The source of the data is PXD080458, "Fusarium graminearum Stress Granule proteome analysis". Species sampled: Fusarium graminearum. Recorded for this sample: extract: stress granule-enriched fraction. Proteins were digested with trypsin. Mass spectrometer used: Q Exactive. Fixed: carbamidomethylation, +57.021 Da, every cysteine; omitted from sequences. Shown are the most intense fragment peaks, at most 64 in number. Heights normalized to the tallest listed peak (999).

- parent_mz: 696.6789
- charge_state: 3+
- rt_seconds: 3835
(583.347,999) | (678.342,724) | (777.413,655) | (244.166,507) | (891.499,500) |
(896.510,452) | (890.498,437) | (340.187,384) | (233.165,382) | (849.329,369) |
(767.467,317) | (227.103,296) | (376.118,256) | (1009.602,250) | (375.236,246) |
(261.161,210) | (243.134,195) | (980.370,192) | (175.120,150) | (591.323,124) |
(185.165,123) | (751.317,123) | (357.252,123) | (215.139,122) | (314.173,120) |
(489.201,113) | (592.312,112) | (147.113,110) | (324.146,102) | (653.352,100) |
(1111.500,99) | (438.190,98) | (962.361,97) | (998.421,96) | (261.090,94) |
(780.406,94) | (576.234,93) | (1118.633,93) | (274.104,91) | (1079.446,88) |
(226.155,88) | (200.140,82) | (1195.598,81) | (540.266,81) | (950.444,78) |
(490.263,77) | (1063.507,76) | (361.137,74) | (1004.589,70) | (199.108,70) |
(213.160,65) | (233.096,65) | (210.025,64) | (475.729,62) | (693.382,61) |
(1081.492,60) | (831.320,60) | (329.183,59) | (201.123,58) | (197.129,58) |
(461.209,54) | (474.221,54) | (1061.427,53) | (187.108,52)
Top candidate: MEDLSSADMVIEAIPELPK 99%
Modified residues: none; Precursor mass error: -0.8 ppm; Intensity explained: 47%; Cleavages seen: 13 of 18; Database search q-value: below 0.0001; Protein: 3-hydroxybutyryl-CoA dehydrogenase (FUG_LOCUS104036, A0A2H3FLK2); Residues: 107-125; Precursor neutral mass: 2087.015 Da
Assignments:
147.113,y1
226.155,y2-H2O
233.096,a2
244.166,y2
261.090,b2
274.104,int SAD
314.173,int IEA
340.187,int IPE
357.252,y3
361.137,int SSAD
375.236,y7-H2O++
376.118,b3
461.209,a4
489.201,b4
576.234,b5
583.347,y5
767.467,y7
831.320,b8-H2O
849.329,b8
896.510,y8
962.361,b9-H2O
980.370,b9
1009.602,y9
1061.427,b10-H2O
1079.446,b10